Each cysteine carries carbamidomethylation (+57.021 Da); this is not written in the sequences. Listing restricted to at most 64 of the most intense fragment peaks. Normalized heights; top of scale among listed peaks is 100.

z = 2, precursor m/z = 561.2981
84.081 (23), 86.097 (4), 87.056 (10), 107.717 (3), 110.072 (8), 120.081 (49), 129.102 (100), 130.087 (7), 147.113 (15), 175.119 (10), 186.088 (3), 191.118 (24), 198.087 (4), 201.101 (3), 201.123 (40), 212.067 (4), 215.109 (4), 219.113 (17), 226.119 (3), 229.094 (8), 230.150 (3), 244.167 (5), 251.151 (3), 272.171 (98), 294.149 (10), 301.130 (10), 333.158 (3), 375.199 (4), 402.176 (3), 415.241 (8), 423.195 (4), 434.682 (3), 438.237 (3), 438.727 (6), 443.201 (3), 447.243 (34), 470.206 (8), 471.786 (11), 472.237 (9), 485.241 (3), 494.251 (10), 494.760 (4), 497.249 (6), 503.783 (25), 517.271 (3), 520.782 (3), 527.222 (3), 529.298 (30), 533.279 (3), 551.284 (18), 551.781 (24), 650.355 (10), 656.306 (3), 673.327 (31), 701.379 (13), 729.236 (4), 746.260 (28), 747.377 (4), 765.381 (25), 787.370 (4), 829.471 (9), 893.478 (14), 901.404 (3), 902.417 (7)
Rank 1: DIKDVKEM[Oxidation]K, secure, 99%
PTMs: oxidation on M8; Elemental formula: C47H84N12O17S; Mass error: +1.6 ppm; Explained intensity: 49%; Cleavages seen: 8 of 8; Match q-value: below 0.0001; Stretches of unproven order: none
Peak labels: {"84.081": "imm(K-NH3)", "86.097": "imm(L/I)", "129.102": "y1-H2O", "130.087": "y1-NH3", "147.113": "y1", "201.123": "a2", "230.150": "y2-CH4SO", "294.149": "y2", "415.241": "y7-CH4SO 2+", "423.195": "y3", "438.237": "y7-H2O 2+", "438.727": "y7-NH3 2+", "447.243": "y7 2+", "471.786": "y8-CH4SO 2+", "472.237": "b4", "503.783": "y8 2+", "529.298": "prec-CH4SO 2+", "533.279": "y4-H2O", "551.284": "y4", "650.355": "y5", "701.379": "y6-CH4SO", "747.377": "y6-H2O", "765.381": "y6", "893.478": "y7"}
Likely interfering peptide: FANNPSNNNK [z=2] - b2 219.113, b3 333.158, y3 375.199, y6 673.327, y7 787.370

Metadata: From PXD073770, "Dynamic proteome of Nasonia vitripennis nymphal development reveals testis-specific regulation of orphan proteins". Taxon: Nasonia vitripennis. Digestion enzyme: trypsin. Instrument for these spectra: Q Exactive HF.